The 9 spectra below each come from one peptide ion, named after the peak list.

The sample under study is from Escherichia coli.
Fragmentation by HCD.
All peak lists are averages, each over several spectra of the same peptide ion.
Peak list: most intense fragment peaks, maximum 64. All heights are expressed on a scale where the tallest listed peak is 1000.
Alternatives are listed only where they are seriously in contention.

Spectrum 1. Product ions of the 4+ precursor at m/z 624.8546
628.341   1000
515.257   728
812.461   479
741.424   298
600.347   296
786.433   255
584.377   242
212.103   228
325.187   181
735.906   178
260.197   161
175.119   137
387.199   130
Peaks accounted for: PN internal (212.103); y2 (260.197); PNL internal (325.187); b3 (387.199); b4 (515.257); y5 (584.377); a5 (600.347); b5 (628.341); y13^2+ (735.906); b6 (741.424); y14^2+ (786.433); b7 (812.461)
Match: RTEQILALTGC(cam)DRLTIAPNLLK, probability 0.90
PTMs: carbamidomethylation on C11 | Elemental formula: C108H190N32O33S | Species: Escherichia coli

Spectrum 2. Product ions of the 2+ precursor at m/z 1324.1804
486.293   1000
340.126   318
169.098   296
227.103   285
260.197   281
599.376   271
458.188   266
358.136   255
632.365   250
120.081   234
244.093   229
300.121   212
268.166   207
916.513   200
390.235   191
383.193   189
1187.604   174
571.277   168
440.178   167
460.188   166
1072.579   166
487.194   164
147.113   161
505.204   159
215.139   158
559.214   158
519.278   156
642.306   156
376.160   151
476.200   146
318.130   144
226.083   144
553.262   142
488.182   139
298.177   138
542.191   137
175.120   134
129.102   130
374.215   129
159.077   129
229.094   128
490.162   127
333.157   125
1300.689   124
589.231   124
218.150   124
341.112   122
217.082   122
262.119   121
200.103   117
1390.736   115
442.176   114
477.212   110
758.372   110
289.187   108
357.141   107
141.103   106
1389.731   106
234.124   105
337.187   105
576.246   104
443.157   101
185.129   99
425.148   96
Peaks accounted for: y1-H2O (129.102); y1 (147.113); b2 (159.077); GEG-H2O internal (226.083); GEG internal (244.093); y2 (260.197); SPL internal (298.177); SET-H2O internal (300.121); SET internal (318.130); b4-H2O (357.141); b5-H2O (458.188); b5 (476.200); y4 (486.293); b6-H2O (571.277); y5 (599.376); b7-H2O (642.306); y10 (1072.579); y11 (1187.604); y12 (1300.689)
Match: SASETLAQYSPLVLN(deam)GEGMVLPELK, probability 0.90
PTMs: deamidation on N15 | Elemental formula: C117H191N27O40S | Species: Escherichia coli

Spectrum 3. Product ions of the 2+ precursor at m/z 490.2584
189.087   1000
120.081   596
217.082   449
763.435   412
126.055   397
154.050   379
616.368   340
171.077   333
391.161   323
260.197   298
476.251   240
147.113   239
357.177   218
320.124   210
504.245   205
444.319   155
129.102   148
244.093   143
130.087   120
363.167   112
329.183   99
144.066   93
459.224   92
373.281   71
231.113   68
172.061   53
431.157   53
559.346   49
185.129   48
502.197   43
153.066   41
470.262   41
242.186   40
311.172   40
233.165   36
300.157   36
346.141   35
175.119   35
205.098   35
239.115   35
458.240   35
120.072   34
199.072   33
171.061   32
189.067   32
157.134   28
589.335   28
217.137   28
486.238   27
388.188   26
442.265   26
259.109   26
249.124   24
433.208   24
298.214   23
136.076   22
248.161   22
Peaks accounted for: imm(F) (120.081); y1-H2O (129.102); y1-NH3 (130.087); y1 (147.113); AI-CO internal (157.134); AI internal (185.129); a2 (189.087); b2-H2O (199.072); FG internal (205.098); b2 (217.082); y2-H2O (242.186); GDA internal (244.093); y2 (260.197); AII internal (298.214); DAI internal (300.157); FGD internal (320.124); b3-H2O (346.141); GDAI internal (357.177); y3 (373.281); FGDA internal (391.161); y4 (444.319); y5 (559.346); y6 (616.368); y7 (763.435)
Match: SEFGDAIIK, probability 0.99
PTMs: none | Elemental formula: C44H70N10O15

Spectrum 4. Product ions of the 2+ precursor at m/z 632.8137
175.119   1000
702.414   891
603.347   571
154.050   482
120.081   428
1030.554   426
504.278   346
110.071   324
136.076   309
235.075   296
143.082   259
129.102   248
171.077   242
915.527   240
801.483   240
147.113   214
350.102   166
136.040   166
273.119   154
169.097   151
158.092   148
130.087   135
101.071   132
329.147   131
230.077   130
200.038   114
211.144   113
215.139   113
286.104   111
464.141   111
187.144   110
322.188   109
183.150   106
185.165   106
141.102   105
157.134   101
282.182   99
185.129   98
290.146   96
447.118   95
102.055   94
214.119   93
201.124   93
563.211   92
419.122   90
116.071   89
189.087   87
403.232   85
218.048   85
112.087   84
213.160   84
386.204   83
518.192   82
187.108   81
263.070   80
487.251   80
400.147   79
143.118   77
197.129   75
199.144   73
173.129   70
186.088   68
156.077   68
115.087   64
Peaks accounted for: imm(R-NH3) (112.087); y1-NH3 (158.092); b2-CH4SO (171.077); VT-CO internal (173.129); y1 (175.119); TL-CO internal (187.144); TL-H2O internal (197.129); VV internal (199.144); VT internal (201.124); NV internal (214.119); TL internal (215.139); DN internal (230.077); b2 (235.075); M(ox)D internal (263.070); y2-NH3 (273.119); b3-CH4SO (286.104); y2 (290.146); DNV internal (329.147); b3 (350.102); y3-NH3 (386.204); b4-CH4SO (400.147); y3 (403.232); b4-NH3 (447.118); b4 (464.141); y4-NH3 (487.251); y4 (504.278); b5 (563.211); y5 (603.347); y6 (702.414); y7 (801.483); y8 (915.527); y9 (1030.554)
Match: SM(ox)DNVVVTLDR, probability 0.99
PTMs: oxidation on M2 | Elemental formula: C51H89N15O20S | Species: Escherichia coli

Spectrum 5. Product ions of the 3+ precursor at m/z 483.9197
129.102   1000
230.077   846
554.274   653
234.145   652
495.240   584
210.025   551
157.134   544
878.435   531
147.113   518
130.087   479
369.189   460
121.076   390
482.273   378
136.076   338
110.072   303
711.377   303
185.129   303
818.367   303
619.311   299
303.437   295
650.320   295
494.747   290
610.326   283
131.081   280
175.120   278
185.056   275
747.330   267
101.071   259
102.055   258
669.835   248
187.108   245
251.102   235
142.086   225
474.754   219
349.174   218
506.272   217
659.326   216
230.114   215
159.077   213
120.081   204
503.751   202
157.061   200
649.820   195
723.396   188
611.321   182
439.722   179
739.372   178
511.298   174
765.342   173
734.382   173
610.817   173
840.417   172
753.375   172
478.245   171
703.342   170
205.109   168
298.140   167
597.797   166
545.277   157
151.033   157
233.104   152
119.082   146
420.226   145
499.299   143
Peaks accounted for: imm(Q) (101.071); imm(E) (102.055); imm(H) (110.072); y1-H2O (129.102); y1-NH3 (130.087); y1 (147.113); b3 (369.189); p-NH3^3+ (478.245); b4 (482.273); y4 (511.298); b5 (610.326); b5 isotope (611.321); y6 (711.377); b6 (739.372); y7 (840.417)
Match: RPDIQEAEHNLK, probability 0.99
PTMs: none | Elemental formula: C61H100N20O21

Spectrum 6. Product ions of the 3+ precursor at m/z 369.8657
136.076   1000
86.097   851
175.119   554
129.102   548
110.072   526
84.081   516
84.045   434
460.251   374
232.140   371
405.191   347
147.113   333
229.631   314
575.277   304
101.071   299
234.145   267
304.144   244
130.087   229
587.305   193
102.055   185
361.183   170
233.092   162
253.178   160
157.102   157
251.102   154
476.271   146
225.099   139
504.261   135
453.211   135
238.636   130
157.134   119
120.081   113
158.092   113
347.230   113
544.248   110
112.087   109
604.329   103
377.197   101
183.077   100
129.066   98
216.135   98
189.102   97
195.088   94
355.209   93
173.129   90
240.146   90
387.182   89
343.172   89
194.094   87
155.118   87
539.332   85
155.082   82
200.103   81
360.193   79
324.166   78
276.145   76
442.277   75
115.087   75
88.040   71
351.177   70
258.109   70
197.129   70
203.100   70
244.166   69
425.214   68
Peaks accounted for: imm(E-H2O) (84.045); imm(K-NH3) (84.081); imm(L/I) (86.097); imm(Q) (101.071); imm(E) (102.055); imm(R-NH3) (112.087); y1-H2O (129.102); y1-NH3 (130.087); y1 (147.113); b3-H2O^2+ (194.094); b3^2+ (203.100); y2-H2O (216.135); y4-H2O^2+ (229.631); y2 (234.145); y4^2+ (238.636); b2-CH4SO (240.146); a2 (276.145); b2 (304.144); y3 (347.230); a3 (377.197); b3-H2O (387.182); b3 (405.191); y4 (476.271); b4 (504.261); y5-NH3 (587.305); y5 (604.329)
Match: RM(ox)TVQELSK, probability 0.99
PTMs: oxidation on M2 | Elemental formula: C45H82N14O16S | Species: Escherichia coli

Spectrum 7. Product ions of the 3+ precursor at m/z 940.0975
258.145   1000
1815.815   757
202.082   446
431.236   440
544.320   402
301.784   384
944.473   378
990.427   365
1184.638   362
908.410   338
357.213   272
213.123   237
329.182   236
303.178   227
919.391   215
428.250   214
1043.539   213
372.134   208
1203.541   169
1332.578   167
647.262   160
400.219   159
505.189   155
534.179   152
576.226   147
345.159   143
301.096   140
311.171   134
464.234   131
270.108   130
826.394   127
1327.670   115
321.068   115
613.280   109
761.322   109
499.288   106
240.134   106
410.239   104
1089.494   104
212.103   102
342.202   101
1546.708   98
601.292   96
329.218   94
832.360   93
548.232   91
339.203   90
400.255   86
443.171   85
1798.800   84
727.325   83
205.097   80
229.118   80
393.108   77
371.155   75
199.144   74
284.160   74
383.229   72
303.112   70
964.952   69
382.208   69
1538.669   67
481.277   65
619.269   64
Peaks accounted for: VV internal (199.144); b3-H2O (240.134); b3 (258.145); PGD internal (270.108); AAC(cam) internal (303.112); C(cam)C(cam) internal (321.068); VASA internal (329.182); a4 (329.218); b4-H2O (339.203); C(cam)AL internal (345.159); b4 (357.213); PGDT internal (371.155); a5 (400.255); b5-H2O (410.239); b5 (428.250); y3 (464.234); b6-H2O (481.277); b6 (499.288); C(cam)C(cam)AL internal (505.189); y4 (601.292); PGDTLE internal (613.280); y5 (761.322); y6 (832.360); y16^2+ (908.410); y7 (919.391); y17^2+ (964.952); y8 (990.427); y9 (1089.494); y10 (1203.541); y11 (1332.578); y13 (1546.708); y16-NH3 (1798.800); y16 (1815.815)
Match: SAVVAAC(cam)C(cam)ALPGDTLENVASAC(cam)HWMK, probability 0.99
PTMs: carbamidomethylation on C7, carbamidomethylation on C8 and carbamidomethylation on C22 | Elemental formula: C118H188N34O38S4 | Species: Escherichia coli

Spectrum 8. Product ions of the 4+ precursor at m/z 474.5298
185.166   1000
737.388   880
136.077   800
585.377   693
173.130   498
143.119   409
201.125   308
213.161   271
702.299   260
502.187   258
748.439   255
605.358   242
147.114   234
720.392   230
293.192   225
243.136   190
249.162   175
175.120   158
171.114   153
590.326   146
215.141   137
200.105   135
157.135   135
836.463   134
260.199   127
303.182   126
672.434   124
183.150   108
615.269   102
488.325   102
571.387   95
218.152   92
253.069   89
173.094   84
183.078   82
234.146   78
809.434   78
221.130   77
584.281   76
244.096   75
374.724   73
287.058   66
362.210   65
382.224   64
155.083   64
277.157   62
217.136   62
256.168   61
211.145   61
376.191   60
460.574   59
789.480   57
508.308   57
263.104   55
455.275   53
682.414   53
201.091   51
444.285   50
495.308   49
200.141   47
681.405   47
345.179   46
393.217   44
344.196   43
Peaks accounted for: y1 (175.120); y5^2+ (303.182); b4 (382.224); b5 (495.308); y4 (508.308); y5 (605.358); y7 (789.480); b8 (809.434)
Match: RPGALQGEIAIAIPPHVR, probability 0.90
PTMs: none | Elemental formula: C85H143N27O22

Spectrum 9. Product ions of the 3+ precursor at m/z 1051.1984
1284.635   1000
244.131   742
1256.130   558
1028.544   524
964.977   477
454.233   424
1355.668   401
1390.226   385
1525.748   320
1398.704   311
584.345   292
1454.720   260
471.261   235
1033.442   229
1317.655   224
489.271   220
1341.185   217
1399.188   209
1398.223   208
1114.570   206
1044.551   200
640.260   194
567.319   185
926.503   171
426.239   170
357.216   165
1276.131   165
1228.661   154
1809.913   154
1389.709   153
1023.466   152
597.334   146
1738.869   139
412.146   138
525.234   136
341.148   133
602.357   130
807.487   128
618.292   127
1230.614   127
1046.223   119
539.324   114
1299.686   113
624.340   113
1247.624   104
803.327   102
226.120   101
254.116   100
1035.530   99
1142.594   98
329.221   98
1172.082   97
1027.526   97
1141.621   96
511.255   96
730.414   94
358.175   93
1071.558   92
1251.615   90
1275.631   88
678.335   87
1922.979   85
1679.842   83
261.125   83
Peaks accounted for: b3-H2O (226.120); b3 (244.131); a4 (329.221); GPAD internal (341.148); b4 (357.216); b5-NH3 (454.233); b5 (471.261); y4 (489.271); b6-NH3 (567.319); b6 (584.345); y5 (602.357); b7-NH3 (624.340); y6 (730.414); y8-NH3 (1027.526); y18^2+ (1035.530); y8 (1044.551); y20^2+ (1114.570); y21^2+ (1172.082); y10 (1230.614); y23-NH3^2+ (1247.624); y23^2+ (1256.130); b25^2+ (1275.631); y24-NH3^2+ (1276.131); y24^2+ (1284.635); y11 (1317.655); y25^2+ (1341.185); y12 (1454.720); y13 (1525.748); y15 (1738.869); y16 (1809.913); y17 (1922.979)
Match: SGVINLGPADSAFLANVAHSADQWQLNVEK, probability 0.99
PTMs: none | Elemental formula: C139H215N39O45